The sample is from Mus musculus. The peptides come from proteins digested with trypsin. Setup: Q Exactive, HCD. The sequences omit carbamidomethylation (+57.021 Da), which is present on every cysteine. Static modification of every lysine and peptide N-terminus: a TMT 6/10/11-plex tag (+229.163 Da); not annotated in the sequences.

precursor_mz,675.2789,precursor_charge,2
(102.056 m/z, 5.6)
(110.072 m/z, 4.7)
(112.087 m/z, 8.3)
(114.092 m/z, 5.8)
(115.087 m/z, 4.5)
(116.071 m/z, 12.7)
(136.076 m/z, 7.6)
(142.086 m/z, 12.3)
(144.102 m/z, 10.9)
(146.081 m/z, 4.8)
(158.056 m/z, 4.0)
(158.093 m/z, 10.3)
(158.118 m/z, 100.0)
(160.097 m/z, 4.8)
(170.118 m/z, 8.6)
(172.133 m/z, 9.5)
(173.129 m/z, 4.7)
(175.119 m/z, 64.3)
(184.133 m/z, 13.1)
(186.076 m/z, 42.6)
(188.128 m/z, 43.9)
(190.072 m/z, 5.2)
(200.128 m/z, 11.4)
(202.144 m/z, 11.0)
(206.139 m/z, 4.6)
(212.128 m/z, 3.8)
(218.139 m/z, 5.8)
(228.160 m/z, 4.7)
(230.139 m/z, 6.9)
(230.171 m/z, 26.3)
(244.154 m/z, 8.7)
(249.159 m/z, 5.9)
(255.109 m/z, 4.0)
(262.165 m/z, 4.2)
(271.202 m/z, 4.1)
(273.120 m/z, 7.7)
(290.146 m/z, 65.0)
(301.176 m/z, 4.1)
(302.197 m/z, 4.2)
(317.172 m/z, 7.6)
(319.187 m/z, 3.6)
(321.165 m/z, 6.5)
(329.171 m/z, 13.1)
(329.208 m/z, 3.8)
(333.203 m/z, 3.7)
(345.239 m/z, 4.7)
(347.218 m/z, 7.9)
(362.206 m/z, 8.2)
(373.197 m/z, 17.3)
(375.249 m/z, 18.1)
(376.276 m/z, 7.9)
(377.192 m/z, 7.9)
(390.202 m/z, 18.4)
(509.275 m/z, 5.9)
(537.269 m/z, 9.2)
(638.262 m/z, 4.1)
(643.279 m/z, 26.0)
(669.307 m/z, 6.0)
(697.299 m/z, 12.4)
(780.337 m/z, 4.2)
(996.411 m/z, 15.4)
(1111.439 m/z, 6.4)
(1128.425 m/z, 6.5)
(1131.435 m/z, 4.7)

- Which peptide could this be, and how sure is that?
  CFCM[Oxidation]TDDR, 0.95

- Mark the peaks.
  175.119 y1 | 290.146 y2 | 390.202 b1 | 537.269 b2 | 697.299 b3 | 158.093 y1-NH3 | 273.120 y2-NH3 | 780.337 b4-CH4SO | 996.411 b6-CH4SO | 1111.439 b7-CH4SO | 362.206 a1 | 509.275 a2 | 669.307 a3 | 643.279 parent-CH4SO²⁺ | 112.087 imm R-NH3 | 230.171 intact tag